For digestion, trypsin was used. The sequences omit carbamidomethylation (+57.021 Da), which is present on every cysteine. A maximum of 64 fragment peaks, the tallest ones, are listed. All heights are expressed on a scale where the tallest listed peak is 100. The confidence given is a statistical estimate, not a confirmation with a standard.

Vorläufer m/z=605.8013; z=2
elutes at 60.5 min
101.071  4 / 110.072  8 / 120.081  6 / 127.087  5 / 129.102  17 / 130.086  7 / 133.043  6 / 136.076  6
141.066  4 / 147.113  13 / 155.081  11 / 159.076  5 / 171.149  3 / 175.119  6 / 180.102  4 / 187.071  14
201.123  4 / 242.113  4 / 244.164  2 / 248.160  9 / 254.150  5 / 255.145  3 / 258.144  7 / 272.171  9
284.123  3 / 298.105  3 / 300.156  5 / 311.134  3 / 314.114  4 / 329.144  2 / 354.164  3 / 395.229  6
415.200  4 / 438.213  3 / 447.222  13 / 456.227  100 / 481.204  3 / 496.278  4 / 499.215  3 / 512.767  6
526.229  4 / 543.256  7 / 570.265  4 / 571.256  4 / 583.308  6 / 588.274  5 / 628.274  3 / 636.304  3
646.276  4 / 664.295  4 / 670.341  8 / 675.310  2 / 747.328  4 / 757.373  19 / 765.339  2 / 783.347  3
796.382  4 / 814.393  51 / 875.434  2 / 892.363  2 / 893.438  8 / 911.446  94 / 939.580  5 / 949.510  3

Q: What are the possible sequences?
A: {"ADLPGSSSTFTK": "confident"}

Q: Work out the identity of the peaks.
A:
y1: 147.11
y2: 248.16
y3: 395.23
y4: 496.28
y5: 583.31
y6: 670.34
y7: 757.37
y8: 814.39
y9: 911.45
y9++: 456.23
y10++: 512.77
b2: 187.07
b3: 300.16
y1-H2O: 129.10
y1-NH3: 130.09
y8-H2O: 796.38
y9-H2O: 893.44
y9-H2O++: 447.22
a2: 159.08
int. PG-CO: 127.09
int. PG: 155.08
int. PGS: 242.11
int. PGSS: 329.14
imm F: 120.08

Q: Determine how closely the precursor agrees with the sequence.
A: The error is +0.3 ppm, given a calculated m/z of 605.8011.

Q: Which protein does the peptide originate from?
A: Sorbin and SH3 domain-containing protein 2 (Sorbs2, Q3UTJ2), residues 362 to 373.

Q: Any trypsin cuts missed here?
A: Count: 0.

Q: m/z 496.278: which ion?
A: The m/z 496.278 peak is y4, meaning the last 4 residues (TFTK), charge 1+.